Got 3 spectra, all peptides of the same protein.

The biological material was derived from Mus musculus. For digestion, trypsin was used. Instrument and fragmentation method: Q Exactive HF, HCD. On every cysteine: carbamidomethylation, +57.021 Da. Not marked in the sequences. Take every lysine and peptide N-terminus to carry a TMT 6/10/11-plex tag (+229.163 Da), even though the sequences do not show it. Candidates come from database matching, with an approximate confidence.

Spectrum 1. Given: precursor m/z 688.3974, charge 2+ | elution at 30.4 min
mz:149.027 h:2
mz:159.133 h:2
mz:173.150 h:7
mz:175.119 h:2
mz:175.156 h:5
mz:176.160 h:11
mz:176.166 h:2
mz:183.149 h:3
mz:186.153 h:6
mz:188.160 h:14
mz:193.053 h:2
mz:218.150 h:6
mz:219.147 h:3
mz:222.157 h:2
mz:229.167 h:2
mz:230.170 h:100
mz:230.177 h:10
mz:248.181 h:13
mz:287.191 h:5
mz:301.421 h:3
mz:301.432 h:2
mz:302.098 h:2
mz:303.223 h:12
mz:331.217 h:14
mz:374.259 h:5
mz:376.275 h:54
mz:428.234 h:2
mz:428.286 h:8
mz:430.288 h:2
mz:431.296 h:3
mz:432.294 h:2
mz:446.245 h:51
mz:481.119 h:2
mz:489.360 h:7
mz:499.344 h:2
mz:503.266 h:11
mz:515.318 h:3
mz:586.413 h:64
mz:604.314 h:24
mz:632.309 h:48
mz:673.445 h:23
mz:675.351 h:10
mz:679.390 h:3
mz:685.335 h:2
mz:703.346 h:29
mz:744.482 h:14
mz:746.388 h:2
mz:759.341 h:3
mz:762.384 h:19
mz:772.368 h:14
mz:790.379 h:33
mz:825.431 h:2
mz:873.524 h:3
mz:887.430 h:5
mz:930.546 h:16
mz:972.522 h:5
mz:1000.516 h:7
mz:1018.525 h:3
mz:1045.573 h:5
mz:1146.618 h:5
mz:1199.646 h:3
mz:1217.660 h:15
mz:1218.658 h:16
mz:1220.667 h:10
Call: TDGEASPLK - confident, 99%
What each peak is:
mz:149.027 h:2 assignment:?
mz:159.133 h:2 assignment:?
mz:173.150 h:7 assignment:?
mz:175.119 h:2 assignment:?
mz:175.156 h:5 assignment:?
mz:176.160 h:11 assignment:?
mz:176.166 h:2 assignment:?
mz:183.149 h:3 assignment:?
mz:186.153 h:6 assignment:?
mz:188.160 h:14 assignment:?
mz:193.053 h:2 assignment:?
mz:218.150 h:6 assignment:?
mz:219.147 h:3 assignment:?
mz:222.157 h:2 assignment:?
mz:229.167 h:2 assignment:?
mz:230.170 h:100 assignment:whole tag
mz:230.177 h:10 assignment:?
mz:248.181 h:13 assignment:?
mz:287.191 h:5 assignment:?
mz:301.421 h:3 assignment:?
mz:301.432 h:2 assignment:?
mz:302.098 h:2 assignment:int DGE
mz:303.223 h:12 assignment:a1
mz:331.217 h:14 assignment:b1
mz:374.259 h:5 assignment:?
mz:376.275 h:54 assignment:y1
mz:428.234 h:2 assignment:b2-H2O
mz:428.286 h:8 assignment:?
mz:430.288 h:2 assignment:?
mz:431.296 h:3 assignment:?
mz:432.294 h:2 assignment:?
mz:446.245 h:51 assignment:b2
mz:481.119 h:2 assignment:?
mz:489.360 h:7 assignment:y2
mz:499.344 h:2 assignment:?
mz:503.266 h:11 assignment:b3
mz:515.318 h:3 assignment:?
mz:586.413 h:64 assignment:y3
mz:604.314 h:24 assignment:a4
mz:632.309 h:48 assignment:b4
mz:673.445 h:23 assignment:y4
mz:675.351 h:10 assignment:a5
mz:679.390 h:3 assignment:parent-H2O++
mz:685.335 h:2 assignment:b5-H2O
mz:703.346 h:29 assignment:b5
mz:744.482 h:14 assignment:y5
mz:746.388 h:2 assignment:?
mz:759.341 h:3 assignment:?
mz:762.384 h:19 assignment:a6
mz:772.368 h:14 assignment:b6-H2O
mz:790.379 h:33 assignment:b6
mz:825.431 h:2 assignment:?
mz:873.524 h:3 assignment:y6
mz:887.430 h:5 assignment:b7
mz:930.546 h:16 assignment:y7
mz:972.522 h:5 assignment:a8
mz:1000.516 h:7 assignment:b8
mz:1018.525 h:3 assignment:?
mz:1045.573 h:5 assignment:y8
mz:1146.618 h:5 assignment:?
mz:1199.646 h:3 assignment:?
mz:1217.660 h:15 assignment:?
mz:1218.658 h:16 assignment:?
mz:1220.667 h:10 assignment:?

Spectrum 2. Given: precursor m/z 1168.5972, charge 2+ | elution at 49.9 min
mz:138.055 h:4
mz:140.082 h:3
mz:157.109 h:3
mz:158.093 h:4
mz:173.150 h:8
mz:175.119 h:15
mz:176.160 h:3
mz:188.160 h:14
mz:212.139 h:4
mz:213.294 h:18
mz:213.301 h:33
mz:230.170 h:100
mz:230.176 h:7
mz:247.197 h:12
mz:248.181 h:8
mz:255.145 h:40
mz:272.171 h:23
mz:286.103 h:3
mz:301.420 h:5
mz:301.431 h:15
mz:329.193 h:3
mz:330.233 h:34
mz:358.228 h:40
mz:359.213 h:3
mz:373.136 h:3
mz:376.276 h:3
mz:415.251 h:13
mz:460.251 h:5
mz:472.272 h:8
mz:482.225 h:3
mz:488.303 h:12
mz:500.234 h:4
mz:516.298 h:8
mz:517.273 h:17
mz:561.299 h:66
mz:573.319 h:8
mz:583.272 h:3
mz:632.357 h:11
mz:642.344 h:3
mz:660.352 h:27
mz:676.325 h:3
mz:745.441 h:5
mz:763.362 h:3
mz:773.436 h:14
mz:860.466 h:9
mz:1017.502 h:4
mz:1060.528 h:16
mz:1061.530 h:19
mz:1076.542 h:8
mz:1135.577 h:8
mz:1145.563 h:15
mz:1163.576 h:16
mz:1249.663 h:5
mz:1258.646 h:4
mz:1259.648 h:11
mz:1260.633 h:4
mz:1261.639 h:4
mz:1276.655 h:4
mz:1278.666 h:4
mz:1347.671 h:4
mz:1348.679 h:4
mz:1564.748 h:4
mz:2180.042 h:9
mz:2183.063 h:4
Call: QGTGSLSESSIPSISDTSTPR - confident, 99%
What each peak is:
mz:138.055 h:4 assignment:?
mz:140.082 h:3 assignment:?
mz:157.109 h:3 assignment:y1-H2O
mz:158.093 h:4 assignment:y1-NH3
mz:173.150 h:8 assignment:?
mz:175.119 h:15 assignment:y1
mz:176.160 h:3 assignment:?
mz:188.160 h:14 assignment:?
mz:212.139 h:4 assignment:?
mz:213.294 h:18 assignment:?
mz:213.301 h:33 assignment:?
mz:230.170 h:100 assignment:whole tag
mz:230.176 h:7 assignment:?
mz:247.197 h:12 assignment:?
mz:248.181 h:8 assignment:?
mz:255.145 h:40 assignment:y2-NH3
mz:272.171 h:23 assignment:y2
mz:286.103 h:3 assignment:?
mz:301.420 h:5 assignment:?
mz:301.431 h:15 assignment:?
mz:329.193 h:3 assignment:?
mz:330.233 h:34 assignment:a1
mz:358.228 h:40 assignment:b1
mz:359.213 h:3 assignment:?
mz:373.136 h:3 assignment:?
mz:376.276 h:3 assignment:?
mz:415.251 h:13 assignment:b2
mz:460.251 h:5 assignment:y4
mz:472.272 h:8 assignment:?
mz:482.225 h:3 assignment:?
mz:488.303 h:12 assignment:a3
mz:500.234 h:4 assignment:int PSISD
mz:516.298 h:8 assignment:b3
mz:517.273 h:17 assignment:?
mz:561.299 h:66 assignment:y5
mz:573.319 h:8 assignment:b4
mz:583.272 h:3 assignment:?
mz:632.357 h:11 assignment:a5
mz:642.344 h:3 assignment:b5-H2O
mz:660.352 h:27 assignment:b5
mz:676.325 h:3 assignment:y6
mz:745.441 h:5 assignment:a6
mz:763.362 h:3 assignment:y7
mz:773.436 h:14 assignment:b6
mz:860.466 h:9 assignment:b7
mz:1017.502 h:4 assignment:?
mz:1060.528 h:16 assignment:y10
mz:1061.530 h:19 assignment:y10 iso1
mz:1076.542 h:8 assignment:b9
mz:1135.577 h:8 assignment:a10
mz:1145.563 h:15 assignment:b10-H2O
mz:1163.576 h:16 assignment:b10
mz:1249.663 h:5 assignment:?
mz:1258.646 h:4 assignment:b11-H2O
mz:1259.648 h:11 assignment:?
mz:1260.633 h:4 assignment:y12
mz:1261.639 h:4 assignment:y12 iso1
mz:1276.655 h:4 assignment:b11
mz:1278.666 h:4 assignment:?
mz:1347.671 h:4 assignment:y13
mz:1348.679 h:4 assignment:y13 iso1
mz:1564.748 h:4 assignment:?
mz:2180.042 h:9 assignment:?
mz:2183.063 h:4 assignment:?

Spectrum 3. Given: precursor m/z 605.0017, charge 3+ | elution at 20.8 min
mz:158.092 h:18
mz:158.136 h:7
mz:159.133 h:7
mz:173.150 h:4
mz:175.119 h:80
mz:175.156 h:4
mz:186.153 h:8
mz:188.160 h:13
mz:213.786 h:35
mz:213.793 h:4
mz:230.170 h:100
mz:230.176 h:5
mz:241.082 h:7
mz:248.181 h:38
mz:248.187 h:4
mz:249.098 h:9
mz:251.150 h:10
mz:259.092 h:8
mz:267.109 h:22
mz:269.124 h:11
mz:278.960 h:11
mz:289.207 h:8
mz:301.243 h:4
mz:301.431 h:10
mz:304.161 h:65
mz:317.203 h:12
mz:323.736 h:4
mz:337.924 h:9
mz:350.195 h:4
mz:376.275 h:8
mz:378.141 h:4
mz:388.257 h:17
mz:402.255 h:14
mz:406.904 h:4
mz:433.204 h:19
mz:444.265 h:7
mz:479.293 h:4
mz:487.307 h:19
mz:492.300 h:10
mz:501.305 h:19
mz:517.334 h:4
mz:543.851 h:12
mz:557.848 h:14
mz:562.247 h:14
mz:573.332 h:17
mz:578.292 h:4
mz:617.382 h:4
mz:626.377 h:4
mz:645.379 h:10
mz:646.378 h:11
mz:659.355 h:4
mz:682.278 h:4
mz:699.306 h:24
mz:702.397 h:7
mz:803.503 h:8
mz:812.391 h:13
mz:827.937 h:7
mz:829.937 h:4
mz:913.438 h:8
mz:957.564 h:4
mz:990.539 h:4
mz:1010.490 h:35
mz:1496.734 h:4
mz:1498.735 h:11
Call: SKEPTIHEEER - confident, 99%
What each peak is:
mz:158.092 h:18 assignment:y1-NH3
mz:158.136 h:7 assignment:?
mz:159.133 h:7 assignment:?
mz:173.150 h:4 assignment:?
mz:175.119 h:80 assignment:y1
mz:175.156 h:4 assignment:?
mz:186.153 h:8 assignment:?
mz:188.160 h:13 assignment:?
mz:213.786 h:35 assignment:?
mz:213.793 h:4 assignment:?
mz:230.170 h:100 assignment:whole tag
mz:230.176 h:5 assignment:?
mz:241.082 h:7 assignment:int EE-H2O
mz:248.181 h:38 assignment:?
mz:248.187 h:4 assignment:?
mz:249.098 h:9 assignment:int HE-H2O
mz:251.150 h:10 assignment:int IH
mz:259.092 h:8 assignment:int EE
mz:267.109 h:22 assignment:int HE
mz:269.124 h:11 assignment:?
mz:278.960 h:11 assignment:?
mz:289.207 h:8 assignment:a1
mz:301.243 h:4 assignment:?
mz:301.431 h:10 assignment:?
mz:304.161 h:65 assignment:y2
mz:317.203 h:12 assignment:b1
mz:323.736 h:4 assignment:?
mz:337.924 h:9 assignment:?
mz:350.195 h:4 assignment:?
mz:376.275 h:8 assignment:?
mz:378.141 h:4 assignment:?
mz:388.257 h:17 assignment:?
mz:402.255 h:14 assignment:b3++
mz:406.904 h:4 assignment:?
mz:433.204 h:19 assignment:y3
mz:444.265 h:7 assignment:?
mz:479.293 h:4 assignment:?
mz:487.307 h:19 assignment:int KE
mz:492.300 h:10 assignment:b5-H2O++
mz:501.305 h:19 assignment:b5++
mz:517.334 h:4 assignment:?
mz:543.851 h:12 assignment:?
mz:557.848 h:14 assignment:b6++
mz:562.247 h:14 assignment:y4
mz:573.332 h:17 assignment:?
mz:578.292 h:4 assignment:int PTIHE
mz:617.382 h:4 assignment:?
mz:626.377 h:4 assignment:b7++
mz:645.379 h:10 assignment:?
mz:646.378 h:11 assignment:?
mz:659.355 h:4 assignment:?
mz:682.278 h:4 assignment:y5-NH3
mz:699.306 h:24 assignment:y5
mz:702.397 h:7 assignment:?
mz:803.503 h:8 assignment:b3
mz:812.391 h:13 assignment:y6
mz:827.937 h:7 assignment:?
mz:829.937 h:4 assignment:?
mz:913.438 h:8 assignment:y7
mz:957.564 h:4 assignment:?
mz:990.539 h:4 assignment:?
mz:1010.490 h:35 assignment:y8
mz:1496.734 h:4 assignment:?
mz:1498.735 h:11 assignment:?

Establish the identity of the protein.
Voltage-dependent R-type calcium channel subunit alpha-1E (Cacna1e, Q61290).